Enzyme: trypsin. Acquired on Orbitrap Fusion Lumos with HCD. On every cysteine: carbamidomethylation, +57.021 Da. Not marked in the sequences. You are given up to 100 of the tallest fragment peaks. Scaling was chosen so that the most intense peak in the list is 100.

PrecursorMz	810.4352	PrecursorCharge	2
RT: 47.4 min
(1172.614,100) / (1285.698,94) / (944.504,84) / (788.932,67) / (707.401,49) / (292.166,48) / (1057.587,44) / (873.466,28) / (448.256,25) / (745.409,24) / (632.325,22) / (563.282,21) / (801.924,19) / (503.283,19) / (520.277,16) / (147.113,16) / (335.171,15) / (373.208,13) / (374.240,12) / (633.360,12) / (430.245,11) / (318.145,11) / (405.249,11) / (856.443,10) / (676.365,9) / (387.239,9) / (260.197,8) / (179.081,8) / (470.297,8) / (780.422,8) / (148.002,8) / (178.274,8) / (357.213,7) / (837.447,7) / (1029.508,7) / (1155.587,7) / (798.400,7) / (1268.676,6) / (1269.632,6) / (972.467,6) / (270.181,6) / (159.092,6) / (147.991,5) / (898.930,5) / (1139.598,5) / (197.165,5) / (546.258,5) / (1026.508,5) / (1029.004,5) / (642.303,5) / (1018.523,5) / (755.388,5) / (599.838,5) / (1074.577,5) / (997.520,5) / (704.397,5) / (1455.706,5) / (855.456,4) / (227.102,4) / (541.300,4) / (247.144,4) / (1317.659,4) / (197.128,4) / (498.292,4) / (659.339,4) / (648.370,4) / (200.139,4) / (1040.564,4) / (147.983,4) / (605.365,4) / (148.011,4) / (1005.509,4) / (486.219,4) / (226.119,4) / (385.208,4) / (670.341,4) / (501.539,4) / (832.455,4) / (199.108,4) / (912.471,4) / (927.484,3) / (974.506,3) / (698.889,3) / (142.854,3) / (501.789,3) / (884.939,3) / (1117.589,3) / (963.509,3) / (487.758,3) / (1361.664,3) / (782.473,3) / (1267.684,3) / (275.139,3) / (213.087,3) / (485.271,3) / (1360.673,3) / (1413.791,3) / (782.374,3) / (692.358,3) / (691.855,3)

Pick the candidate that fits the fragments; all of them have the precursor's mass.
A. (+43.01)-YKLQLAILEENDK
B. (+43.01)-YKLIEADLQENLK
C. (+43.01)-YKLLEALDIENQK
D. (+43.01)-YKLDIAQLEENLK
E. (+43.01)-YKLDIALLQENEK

Answer: D

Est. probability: 90%
Ions assigned: [(1172.614, "y10"), (1285.698, "y11"), (944.504, "y8"), (707.401, "y12^2"), (1057.587, "y9"), (873.466, "y7"), (448.256, "b3"), (745.409, "y6"), (632.325, "y5"), (563.282, "b4"), (801.924, "prec-NH3^2"), (503.283, "y4"), (147.113, "y1"), (335.171, "b2"), (373.208, "y6^2"), (374.240, "y3"), (430.245, "b3-H2O"), (318.145, "b2-NH3"), (856.443, "y7-NH3"), (676.365, "b5"), (260.197, "y2"), (179.081, "a1"), (470.297, "internal-KLDI"), (357.213, "y3-NH3"), (1155.587, "y10-NH3"), (1268.676, "y11-NH3"), (546.258, "b4-NH3"), (855.456, "y7-H2O"), (659.339, "b5-NH3"), (648.370, "a5"), (1040.564, "y9-NH3"), (486.219, "internal-LEEN"), (927.484, "y8-NH3"), (698.889, "y12-NH3^2"), (1117.589, "b9"), (1267.684, "y11-H2O"), (485.271, "y4-H2O"), (1360.673, "b11"), (1413.791, "y12")]